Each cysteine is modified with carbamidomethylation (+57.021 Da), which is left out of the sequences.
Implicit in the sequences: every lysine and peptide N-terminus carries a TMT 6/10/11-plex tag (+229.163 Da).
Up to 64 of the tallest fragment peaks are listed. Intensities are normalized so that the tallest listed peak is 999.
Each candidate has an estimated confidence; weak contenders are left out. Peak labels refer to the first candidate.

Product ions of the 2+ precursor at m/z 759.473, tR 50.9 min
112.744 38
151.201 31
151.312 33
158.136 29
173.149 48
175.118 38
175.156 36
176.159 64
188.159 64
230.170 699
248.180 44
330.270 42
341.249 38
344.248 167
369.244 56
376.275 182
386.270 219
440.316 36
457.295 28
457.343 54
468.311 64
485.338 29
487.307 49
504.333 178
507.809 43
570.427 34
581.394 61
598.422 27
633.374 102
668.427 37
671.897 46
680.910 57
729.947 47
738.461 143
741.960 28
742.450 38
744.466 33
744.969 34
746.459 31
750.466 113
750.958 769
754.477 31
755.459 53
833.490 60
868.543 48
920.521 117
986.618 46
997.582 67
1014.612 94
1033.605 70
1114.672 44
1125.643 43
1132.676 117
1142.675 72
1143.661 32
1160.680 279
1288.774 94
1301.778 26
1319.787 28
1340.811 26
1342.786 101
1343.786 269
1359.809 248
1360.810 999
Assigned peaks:
230.170  tag ion
376.275  y1
386.270  b1
457.343  a2
468.311  b2-NH3
485.338  b2
487.307  y2-NH3
504.333  y2
507.809  b7^2+
570.427  a3
581.394  b3-NH3
598.422  b3
633.374  y3
668.427  b4-NH3
746.459  y4
750.466  precursor-H2O^2+
750.958  precursor-NH3^2+
754.477  b5-H2O
755.459  b5-NH3
833.490  y5
868.543  b6-NH3
920.521  y6
986.618  a7
997.582  b7-NH3
1014.612  b7
1033.605  y7
1114.672  y8-H2O
1125.643  b8-NH3
1132.676  y8
1142.675  b8
1143.661  b8 13C
Hits:
* RVISSIEQK	75%
* RVLSSIEQK	25%
Leucine and isoleucine cannot be told apart here.
Precursor neutral mass: 1516.931 Da

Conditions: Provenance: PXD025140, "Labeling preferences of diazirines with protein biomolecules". Sample source (organism): Homo sapiens. Recorded for this sample: strain: SK-N-SH; material: cells; extract: streptavidin enrichment of probe-labelled proteins, tryptic peptides; fraction: fraction 4. Peptides were generated by digestion with trypsin. Fragmentation was carried out by HCD, with Orbitrap Fusion as the instrument.